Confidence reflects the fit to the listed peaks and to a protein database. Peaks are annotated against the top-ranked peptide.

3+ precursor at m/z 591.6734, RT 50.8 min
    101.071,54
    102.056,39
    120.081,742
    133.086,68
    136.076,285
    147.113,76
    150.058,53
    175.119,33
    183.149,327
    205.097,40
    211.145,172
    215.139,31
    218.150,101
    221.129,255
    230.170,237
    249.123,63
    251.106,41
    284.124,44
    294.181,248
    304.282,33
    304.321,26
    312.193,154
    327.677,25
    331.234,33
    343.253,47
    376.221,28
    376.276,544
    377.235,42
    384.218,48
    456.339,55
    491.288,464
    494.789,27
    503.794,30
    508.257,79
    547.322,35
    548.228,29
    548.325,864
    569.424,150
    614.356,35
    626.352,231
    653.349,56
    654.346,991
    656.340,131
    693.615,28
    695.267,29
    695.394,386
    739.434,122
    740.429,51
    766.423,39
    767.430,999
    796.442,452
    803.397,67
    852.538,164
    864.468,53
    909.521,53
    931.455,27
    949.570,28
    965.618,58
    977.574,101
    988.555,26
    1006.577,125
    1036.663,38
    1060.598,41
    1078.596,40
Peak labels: immonium F 120.081, immonium Y 136.076, LP-CO internal 183.149, FG internal 205.097, LP internal 211.145, IT internal 215.139, TF-CO internal 221.129, cleaved tag 230.170, TF internal 249.123, PIT-H2O internal 294.181, PIT internal 312.193, y1 376.276, b1 377.235, b2 491.288, y7-H2O++ 494.789, y7++ 503.794, y3 548.325, a3 626.352, b3 654.346, y4 695.394, a4 739.434, b4 767.430, y5 796.442, y6 909.521, a6 949.570, b6 977.574, y7-H2O 988.555, y7 1006.577, b7-H2O 1060.598
Candidates, best first:
  [TMT6plex]-FNYLPITFGDK[TMT6plex] (99%)
Modifications: a TMT 6/10/11-plex tag on the N-terminus and a TMT 6/10/11-plex tag on K11
Mass error: +3.9 ppm
Precursor neutral mass: 1771.998 Da

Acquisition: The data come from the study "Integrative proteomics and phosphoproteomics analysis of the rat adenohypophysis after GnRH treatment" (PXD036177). Sample: Rattus norvegicus. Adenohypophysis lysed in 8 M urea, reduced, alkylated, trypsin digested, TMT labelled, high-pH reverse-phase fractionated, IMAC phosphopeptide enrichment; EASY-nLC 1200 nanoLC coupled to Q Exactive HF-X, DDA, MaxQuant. The sample: material: adenohypophysis; multiplexed conditions: negative control and GnRH (gonadorelin) treated. Digestion enzyme: trypsin. Precursors were fragmented using HCD.